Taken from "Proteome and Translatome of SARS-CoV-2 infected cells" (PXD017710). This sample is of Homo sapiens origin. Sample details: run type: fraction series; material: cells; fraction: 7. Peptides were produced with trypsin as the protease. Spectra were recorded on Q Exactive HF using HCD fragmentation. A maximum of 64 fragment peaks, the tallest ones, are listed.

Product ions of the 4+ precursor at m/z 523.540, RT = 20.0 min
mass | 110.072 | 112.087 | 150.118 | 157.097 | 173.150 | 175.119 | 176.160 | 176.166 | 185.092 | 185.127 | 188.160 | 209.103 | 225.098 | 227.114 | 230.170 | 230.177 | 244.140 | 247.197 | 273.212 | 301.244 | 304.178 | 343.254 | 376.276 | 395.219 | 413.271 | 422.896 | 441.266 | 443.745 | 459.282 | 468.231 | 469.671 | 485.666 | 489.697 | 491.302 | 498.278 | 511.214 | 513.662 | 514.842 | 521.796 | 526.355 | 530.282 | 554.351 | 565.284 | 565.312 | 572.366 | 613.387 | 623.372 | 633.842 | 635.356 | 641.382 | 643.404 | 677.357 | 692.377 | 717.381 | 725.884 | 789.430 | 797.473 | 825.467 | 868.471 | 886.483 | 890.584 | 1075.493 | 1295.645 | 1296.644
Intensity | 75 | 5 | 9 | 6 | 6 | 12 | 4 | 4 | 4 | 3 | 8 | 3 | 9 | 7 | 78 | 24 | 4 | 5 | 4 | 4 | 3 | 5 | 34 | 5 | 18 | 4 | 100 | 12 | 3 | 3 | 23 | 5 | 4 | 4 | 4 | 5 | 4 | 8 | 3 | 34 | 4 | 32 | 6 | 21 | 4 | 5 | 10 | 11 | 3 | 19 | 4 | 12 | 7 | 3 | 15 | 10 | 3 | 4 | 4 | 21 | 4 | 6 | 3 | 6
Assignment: [+229.1629]-PNISPSHSRPPGGSDK[+229.1629], probability 99%
Chemical formula: C84[13C]8H149N25[15N]2O28 | Share of listed intensity explained: 76% | Cleavages seen: 13 of 15 | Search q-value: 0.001 | Species: Homo sapiens | Neutral mass: 2090.131 Da | Residues the ladder does not order: P1-N2, G13-S14
Peak assignments: 376.276 = y1; 491.302 = y2; 635.356 = y4; 692.377 = y5; 789.430 = y6; 395.219 = y6++; 886.483 = y7; 443.745 = y7++; 521.796 = y8++; 565.312 = y9++; 633.842 = y10++; 422.896 = y10+++; 677.357 = y11++; 725.884 = y12++; 441.266 = b2; 554.351 = b3; 641.382 = b4; 825.467 = b6; 868.471 = y7-H2O; 623.372 = b4-H2O; 413.271 = a2; 526.355 = a3; 613.387 = a4; 797.473 = a6; 157.097 = int SP-CO; 185.092 = int SP; 225.098 = int SH; 244.140 = int SR; 468.231 = int SHSR; 511.214 = int PPGGSD; 565.284 = int PSHSR; 110.072 = imm(H); 112.087 = imm(R-NH3); 230.170 = intact tag